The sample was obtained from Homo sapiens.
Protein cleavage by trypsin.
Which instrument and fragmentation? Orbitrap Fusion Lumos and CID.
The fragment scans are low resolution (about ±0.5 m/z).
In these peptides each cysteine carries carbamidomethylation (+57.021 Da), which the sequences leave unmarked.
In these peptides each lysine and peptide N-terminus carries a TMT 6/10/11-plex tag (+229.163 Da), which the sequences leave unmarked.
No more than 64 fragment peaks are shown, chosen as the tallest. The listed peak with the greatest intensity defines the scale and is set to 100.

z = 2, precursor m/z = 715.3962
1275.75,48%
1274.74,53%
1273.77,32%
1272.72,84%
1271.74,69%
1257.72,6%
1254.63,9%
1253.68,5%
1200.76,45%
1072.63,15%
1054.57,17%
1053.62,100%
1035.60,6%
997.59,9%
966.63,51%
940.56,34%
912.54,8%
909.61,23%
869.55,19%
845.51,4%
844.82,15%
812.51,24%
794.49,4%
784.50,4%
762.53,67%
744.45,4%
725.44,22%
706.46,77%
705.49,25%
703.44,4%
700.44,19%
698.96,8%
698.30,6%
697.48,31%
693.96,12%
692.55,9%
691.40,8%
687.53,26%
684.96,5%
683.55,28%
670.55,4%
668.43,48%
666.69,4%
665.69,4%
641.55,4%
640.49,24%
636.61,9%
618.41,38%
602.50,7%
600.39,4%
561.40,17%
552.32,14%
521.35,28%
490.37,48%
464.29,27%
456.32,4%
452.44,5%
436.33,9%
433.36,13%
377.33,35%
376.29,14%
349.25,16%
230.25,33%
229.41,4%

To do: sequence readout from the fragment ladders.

From precursor m/z 715.3962 and charge 2+, the neutral mass comes to 1428.778 Da.

y ladder from the C-terminus, baseline water + proton = 19.018:
y1 376.29: +357.27 = K(+229.16)
y2 433.36: +57.07 = G
y3 490.37: +57.01 = G
y4 561.40: +71.03 = A
y5 618.41: +57.01 = G
y6 705.49: +87.08 = S
y7 762.53: +57.04 = G
y8 909.61: +147.08 = F
y9 966.63: +57.02 = G
y10 1053.62: +86.99 = S
Delta (MH+ - last y): 376.17 = F with the terminal +229.16

b ions, from the N-terminus, starting at a proton (1.007):
b1 377.33: +376.32 = F with the terminal +229.16
b2 464.29: +86.96 = S
b3 521.35: +57.06 = G
b4 668.43: +147.08 = F
b5 725.44: +57.01 = G
b6 812.51: +87.07 = S
b7 869.55: +57.04 = G
b8 940.56: +71.01 = A
b9 997.59: +57.03 = G
What is left from the last b ion to MH+ less water: 414.18 = a gap that could be G + K(+229.16)

The spectrum matches FSGFGSGAGGK, whose calculated mass is 1428.777 Da.

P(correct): 0.99
Ion assignments: a1+ = 349.25; y1+ = 376.29; b1+ = 377.33; y2+ = 433.36; a2+ = 436.33; b2+ = 464.29; y3+ = 490.37; b3+ = 521.35; y4+ = 561.40; y5-H2O+ = 600.39; y5+ = 618.41; a4+ = 640.49; b4+ = 668.43; y6-H2O+ = 687.53; y6+ = 705.49; precursor-H2O++ = 706.46; b5+ = 725.44; y7-H2O+ = 744.45; y7+ = 762.53; a6+ = 784.50; b6-H2O+ = 794.49; b6+ = 812.51; b7+ = 869.55; y8+ = 909.61; a8+ = 912.54; b8+ = 940.56; y9+ = 966.63; b9+ = 997.59; y10-H2O+ = 1035.60; y10+ = 1053.62